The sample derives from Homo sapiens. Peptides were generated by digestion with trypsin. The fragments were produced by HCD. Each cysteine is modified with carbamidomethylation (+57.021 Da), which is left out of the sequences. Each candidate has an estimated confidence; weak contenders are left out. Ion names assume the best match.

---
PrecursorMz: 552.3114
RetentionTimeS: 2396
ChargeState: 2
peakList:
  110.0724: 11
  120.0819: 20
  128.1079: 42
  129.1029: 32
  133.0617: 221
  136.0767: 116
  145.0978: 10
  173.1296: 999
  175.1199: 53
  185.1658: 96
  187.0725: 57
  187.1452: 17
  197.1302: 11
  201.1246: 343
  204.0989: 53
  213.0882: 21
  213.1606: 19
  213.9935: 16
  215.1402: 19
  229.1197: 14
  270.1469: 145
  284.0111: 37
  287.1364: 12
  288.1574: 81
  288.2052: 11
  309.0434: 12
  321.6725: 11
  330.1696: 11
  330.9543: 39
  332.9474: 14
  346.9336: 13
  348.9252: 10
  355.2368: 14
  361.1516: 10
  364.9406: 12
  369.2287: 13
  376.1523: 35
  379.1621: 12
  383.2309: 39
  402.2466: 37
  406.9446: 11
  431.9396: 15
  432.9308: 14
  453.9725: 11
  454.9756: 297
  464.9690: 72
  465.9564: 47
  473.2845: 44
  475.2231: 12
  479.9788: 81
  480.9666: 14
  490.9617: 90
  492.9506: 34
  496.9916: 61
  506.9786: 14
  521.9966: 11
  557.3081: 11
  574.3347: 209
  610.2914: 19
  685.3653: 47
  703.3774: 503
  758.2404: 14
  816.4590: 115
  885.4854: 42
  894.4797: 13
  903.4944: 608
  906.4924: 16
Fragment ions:
y1 +R: 175.1199
y2 +L: 288.2052
y3 +N: 402.2466
y4 +A: 473.2845
y5 +T: 574.3347
y6 +E: 703.3774
y7 +I: 816.4590
y8 +S: 903.4944
b2 +SI: 201.1246
b3 +S: 288.1574
y5-17: 557.3081
y6-18: 685.3653
y8-18: 885.4854
b3-18: 270.1469
b4-18: 383.2309
a2: 173.1296
internal TAN: 287.1364
internal SIE: 330.1696
Interpretation: SISIETANLR
ID confidence: 99%
Modified residues: none | Precursor mass error: +9.1 ppm | Explained intensity: 64% | Bond coverage: 8 of 9 | Protein's organism: Homo sapiens | Measured neutral mass: 1102.608 Da